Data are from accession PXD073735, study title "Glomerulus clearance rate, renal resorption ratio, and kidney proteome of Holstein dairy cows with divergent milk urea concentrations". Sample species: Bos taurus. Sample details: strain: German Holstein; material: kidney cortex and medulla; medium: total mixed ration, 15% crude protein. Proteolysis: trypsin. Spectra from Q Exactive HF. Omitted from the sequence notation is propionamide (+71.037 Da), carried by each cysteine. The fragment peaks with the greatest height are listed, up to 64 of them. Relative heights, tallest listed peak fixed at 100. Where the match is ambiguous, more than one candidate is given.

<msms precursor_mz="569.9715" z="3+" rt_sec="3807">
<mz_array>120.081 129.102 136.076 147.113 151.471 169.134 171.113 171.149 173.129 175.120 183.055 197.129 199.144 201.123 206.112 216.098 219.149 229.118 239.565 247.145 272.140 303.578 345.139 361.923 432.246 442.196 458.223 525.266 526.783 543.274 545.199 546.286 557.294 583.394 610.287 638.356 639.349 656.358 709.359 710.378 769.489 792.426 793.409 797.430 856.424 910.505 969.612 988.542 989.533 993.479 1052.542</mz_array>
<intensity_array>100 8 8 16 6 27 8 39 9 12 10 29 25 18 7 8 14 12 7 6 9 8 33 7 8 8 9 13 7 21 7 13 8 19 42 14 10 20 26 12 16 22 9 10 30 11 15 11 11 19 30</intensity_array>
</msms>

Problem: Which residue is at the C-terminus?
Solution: It is lysine (K).

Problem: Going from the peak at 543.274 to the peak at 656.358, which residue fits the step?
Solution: The spacing comes out at 113.084. That corresponds to leucine or isoleucine (L/I), residue mass 113.084.

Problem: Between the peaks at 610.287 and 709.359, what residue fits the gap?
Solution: Here the gap is 99.072, a match for valine (V) with its residue mass of 99.068.

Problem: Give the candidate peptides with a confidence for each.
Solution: VVTDQIPVFVTM(+15.99)SQK (99%)

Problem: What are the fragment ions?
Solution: immonium F (120.081); y1-H2O (129.102); y1 (147.113); internal PV-CO (169.134); a2 (171.149); internal VT-CO (173.129); internal PV (197.129); b2 (199.144); internal VT (201.123); internal SQ (216.098); internal VF-CO (219.149); internal VF (247.145); internal TDQ (345.139); internal TDQI (458.223); b5-H2O (525.266); y9^2+ (526.783); b5 (543.274); y5-CH4SO (546.286); y5 (610.287); b6-H2O (638.356); b6 (656.358); y6 (709.359); y7-CH4SO (792.426); y7 (856.424); y9-CH4SO (988.542); y9 (1052.542)

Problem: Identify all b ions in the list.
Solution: b2, b5 and b6.